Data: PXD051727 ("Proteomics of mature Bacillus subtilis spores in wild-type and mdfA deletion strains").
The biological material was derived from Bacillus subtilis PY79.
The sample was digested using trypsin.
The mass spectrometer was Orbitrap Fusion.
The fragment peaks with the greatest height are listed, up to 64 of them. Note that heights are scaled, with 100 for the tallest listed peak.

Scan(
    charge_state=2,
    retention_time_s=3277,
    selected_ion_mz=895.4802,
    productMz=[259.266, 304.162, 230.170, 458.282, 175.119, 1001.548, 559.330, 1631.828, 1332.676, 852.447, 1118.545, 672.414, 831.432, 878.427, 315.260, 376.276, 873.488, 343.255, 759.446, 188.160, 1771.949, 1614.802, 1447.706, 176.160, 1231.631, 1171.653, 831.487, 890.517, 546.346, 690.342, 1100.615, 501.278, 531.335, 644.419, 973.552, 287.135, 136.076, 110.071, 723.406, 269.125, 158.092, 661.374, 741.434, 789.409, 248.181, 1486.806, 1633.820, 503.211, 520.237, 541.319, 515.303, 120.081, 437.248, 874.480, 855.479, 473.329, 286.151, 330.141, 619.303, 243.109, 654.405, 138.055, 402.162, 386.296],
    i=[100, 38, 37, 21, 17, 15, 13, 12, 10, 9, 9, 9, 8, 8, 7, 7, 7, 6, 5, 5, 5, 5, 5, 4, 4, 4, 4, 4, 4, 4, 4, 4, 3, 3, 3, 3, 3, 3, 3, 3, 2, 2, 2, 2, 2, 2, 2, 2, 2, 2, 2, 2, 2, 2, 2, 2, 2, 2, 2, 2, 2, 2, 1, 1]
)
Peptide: (tmt)-LDTISNQVAVTDER (secure)
Formula: C72[13C]4H129N20[15N]O28
Calculated monoisotopic mass: 1788.9420 Da
Mass error: +2.1 ppm
Backbone bonds with an ion: 12 of 13
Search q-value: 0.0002
Protein match: Probable amino-acid-binding protein YxeM (yxeM, P54952)
Species: Bacillus subtilis
Observed mass: 1788.946 Da
Stretches of unproven order: T11-D12
Identified fragments: 304.162 is y2 | 230.170 is whole tag | 458.282 is b2 | 175.119 is y1 | 1001.548 is b7 | 559.330 is b3 | 1332.676 is y12 | 1118.545 is y10 | 672.414 is b4 | 315.260 is a1 | 873.488 is b6 | 343.255 is b1 | 759.446 is b5 | 1447.706 is y13 | 1231.631 is y11 | 1171.653 is b9 | 690.342 is y6 | 1100.615 is b8 | 531.335 is a3 | 644.419 is a4 | 973.552 is a7 | 287.135 is y2-NH3 | 158.092 is y1-NH3 | 741.434 is b5-H2O | 789.409 is y7 | 1486.806 is b12 | 503.211 is y4-NH3 | 520.237 is y4 | 541.319 is b3-H2O | 855.479 is b6-H2O | 286.151 is y2-H2O | 330.141 is int(SNQ) | 619.303 is y5 | 243.109 is int(NQ) | 654.405 is b4-H2O | 402.162 is y3-NH3